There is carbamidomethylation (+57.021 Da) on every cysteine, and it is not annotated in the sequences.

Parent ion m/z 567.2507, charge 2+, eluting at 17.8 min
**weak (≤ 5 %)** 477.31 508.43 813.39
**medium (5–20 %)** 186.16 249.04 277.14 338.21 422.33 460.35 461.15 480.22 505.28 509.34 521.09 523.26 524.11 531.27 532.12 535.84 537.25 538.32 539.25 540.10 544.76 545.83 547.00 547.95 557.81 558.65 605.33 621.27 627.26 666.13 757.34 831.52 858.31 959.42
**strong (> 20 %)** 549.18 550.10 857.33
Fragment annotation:
* 338.21 = y2
* 480.22 = y4
* 627.26 = y5
* 857.33 = y7
* 277.14 = b2
* 959.42 = b8
* 249.04 = a2
* 858.31 = y7 iso1
First choice: FETEM(ox)AAYR
Probability: 99%
Formula: C49H72N12O17S
Calculated mass: 1132.4859 Da
Explained intensity: 20%
Bond coverage: 5 of 8
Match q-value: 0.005
Protein: Isoleucine--tRNA ligase, cytoplasmic (IARS1, P41252)
Organism: Homo sapiens
Peptide ends: one end was not made by the enzyme
Stretches of unproven order: F1-E2, T3-E4

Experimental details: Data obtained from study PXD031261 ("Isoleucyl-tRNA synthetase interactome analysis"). The sample is from Homo sapiens. Conditions of this sample: strain: HEK293T; material: cells; extract: anti-Flag affinity purification eluate, in-gel tryptic digest. Enzyme used for proteolysis: trypsin. Data were collected with CID fragmentation on Orbitrap Fusion Lumos. Fragments were measured at unit resolution, so match them within 0.5 m/z.